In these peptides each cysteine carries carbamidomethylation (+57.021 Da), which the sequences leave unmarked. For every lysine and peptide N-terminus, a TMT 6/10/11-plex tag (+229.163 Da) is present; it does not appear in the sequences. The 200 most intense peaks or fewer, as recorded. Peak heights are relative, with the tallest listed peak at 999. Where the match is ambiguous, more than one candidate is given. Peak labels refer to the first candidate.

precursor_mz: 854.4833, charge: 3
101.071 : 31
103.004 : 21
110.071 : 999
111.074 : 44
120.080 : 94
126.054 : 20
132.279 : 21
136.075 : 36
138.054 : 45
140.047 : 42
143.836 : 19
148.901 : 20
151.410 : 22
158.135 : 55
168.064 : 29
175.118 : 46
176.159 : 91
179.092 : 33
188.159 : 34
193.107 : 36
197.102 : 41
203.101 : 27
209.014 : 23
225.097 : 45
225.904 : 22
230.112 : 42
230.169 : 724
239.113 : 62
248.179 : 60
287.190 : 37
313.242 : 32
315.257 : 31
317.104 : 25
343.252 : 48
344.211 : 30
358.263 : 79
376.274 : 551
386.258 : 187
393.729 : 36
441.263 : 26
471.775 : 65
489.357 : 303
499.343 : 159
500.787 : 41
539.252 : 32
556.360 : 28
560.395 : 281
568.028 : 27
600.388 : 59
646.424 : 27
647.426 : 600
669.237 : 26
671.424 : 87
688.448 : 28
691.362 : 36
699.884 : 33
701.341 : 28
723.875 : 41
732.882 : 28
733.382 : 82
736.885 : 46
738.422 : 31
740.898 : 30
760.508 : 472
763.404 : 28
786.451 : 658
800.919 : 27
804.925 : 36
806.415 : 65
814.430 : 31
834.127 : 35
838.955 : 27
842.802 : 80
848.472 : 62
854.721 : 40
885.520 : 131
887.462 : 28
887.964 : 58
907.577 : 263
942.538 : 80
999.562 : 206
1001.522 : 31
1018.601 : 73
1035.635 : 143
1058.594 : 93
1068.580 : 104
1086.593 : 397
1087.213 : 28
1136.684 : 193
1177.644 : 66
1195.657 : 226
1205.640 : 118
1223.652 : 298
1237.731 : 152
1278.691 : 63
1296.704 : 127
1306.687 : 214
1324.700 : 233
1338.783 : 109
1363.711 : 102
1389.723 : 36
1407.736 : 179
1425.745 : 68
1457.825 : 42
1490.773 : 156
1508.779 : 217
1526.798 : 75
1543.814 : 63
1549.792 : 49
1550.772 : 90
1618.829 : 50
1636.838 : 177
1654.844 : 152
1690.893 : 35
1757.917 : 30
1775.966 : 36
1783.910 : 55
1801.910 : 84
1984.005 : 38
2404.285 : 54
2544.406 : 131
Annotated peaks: y1 +K = 376.274 | y2 +L = 489.357 | y3 +A = 560.395 | y4 +S = 647.426 | y5 +L = 760.508 | y6 +F = 907.577 | y7 +Q = 1035.635 | y8 +T = 1136.684 | y9 +T = 1237.731 | y10 +T = 1338.783 | y11++ +H = 738.422 | y14++ +GGS = 838.955 | y15 +V = 1775.966 | b1 +G = 287.190 | b2 +V = 386.258 | b3 +L = 499.343 | b4 +T = 600.388 | b5 +A = 671.424 | b6 +D = 786.451 | b7 +V = 885.520 | b8 +G = 942.538 | b9 +G = 999.562 | b10 +S = 1086.593 | b11 +H = 1223.652 | b12 +T = 1324.700 | b13 +T = 1425.745 | b14 +T = 1526.798 | b15 +Q = 1654.844 | b16 +F = 1801.910 | b18++ +LS = 1001.522 | y7-NH3 = 1018.601 | y11-H2O = 1457.825 | b10-H2O = 1068.580 | b11-H2O = 1205.640 | b12-H2O = 1306.687 | b13-H2O = 1407.736 | b14-H2O = 1508.779 | b15-H2O = 1636.838 | b16-H2O = 1783.910 | a2 = 358.263 | a10 = 1058.594 | a11 = 1195.657 | a12 = 1296.704 | p-H2O+++ = 848.472 | int SH-CO = 197.102 | int TT = 203.101 | int SH = 225.097 | int TQ = 230.112 | int HT = 239.113 | immonium Q = 101.071 | immonium H = 110.071 | immonium F = 120.080 | cleaved tag = 230.169 | immonium H isotope = 111.074
Possible identities:
* GVLTADVGGSHTTTQFLSALK, very high
Matched intensity: 77%
Bond coverage: 20 of 20
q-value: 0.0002
Taxon: Nematostella vectensis

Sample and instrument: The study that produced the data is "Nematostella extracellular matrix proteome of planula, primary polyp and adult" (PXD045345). Species: Nematostella vectensis. Recorded for this sample: material: decellularized mesoglea (extracellular matrix). Digestion of the proteins employed trypsin. Instrument = Q Exactive.